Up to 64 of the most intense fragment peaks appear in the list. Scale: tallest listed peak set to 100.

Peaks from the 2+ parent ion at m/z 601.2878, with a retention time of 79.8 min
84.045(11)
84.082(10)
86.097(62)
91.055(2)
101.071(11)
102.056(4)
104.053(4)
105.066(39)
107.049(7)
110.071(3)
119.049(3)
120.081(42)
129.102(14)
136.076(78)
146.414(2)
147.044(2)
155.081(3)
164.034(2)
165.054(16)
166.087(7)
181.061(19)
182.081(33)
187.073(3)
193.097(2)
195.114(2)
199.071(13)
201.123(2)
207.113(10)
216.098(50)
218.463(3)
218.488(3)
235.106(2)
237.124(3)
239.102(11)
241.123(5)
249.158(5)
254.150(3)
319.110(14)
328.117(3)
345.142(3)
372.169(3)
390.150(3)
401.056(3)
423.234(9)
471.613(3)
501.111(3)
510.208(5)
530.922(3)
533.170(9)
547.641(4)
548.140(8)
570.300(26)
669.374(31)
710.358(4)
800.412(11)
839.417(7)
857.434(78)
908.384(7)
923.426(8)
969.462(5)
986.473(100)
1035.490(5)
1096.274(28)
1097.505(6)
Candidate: SQEGMVFTRF, probability 0.99
Modified residues: none
Calculated monoisotopic mass: 1200.5597 Da
Mass error: +1.1 ppm
Intensity explained: 48%
From protein: Putative RNA polymerase II subunit B1 CTD phosphatase RPAP2 (RPAP2, Q8IXW5)
Position in protein: 574-583
Species: Homo sapiens
Measured neutral mass: 1200.561 Da
Peak annotations: 84.045 imm E-H2O | 101.071 imm Q | 102.056 imm E | 104.053 imm M | 120.081 imm F | 166.087 y1 | 187.073 internal-EG | 199.071 b2-NH3 | 216.098 b2 | 328.117 b3-NH3 | 345.142 b3 | 423.234 y3 | 570.300 y4 | 669.374 y5 | 800.412 y6 | 839.417 y7-H2O | 857.434 y7 | 969.462 y8-NH3 | 986.473 y8 | 1097.505 y9-NH3

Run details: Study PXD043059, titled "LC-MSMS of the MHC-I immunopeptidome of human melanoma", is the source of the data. Source organism: Homo sapiens. Protease treatment was omitted before the peptides were measured. Instrument = orbitrap.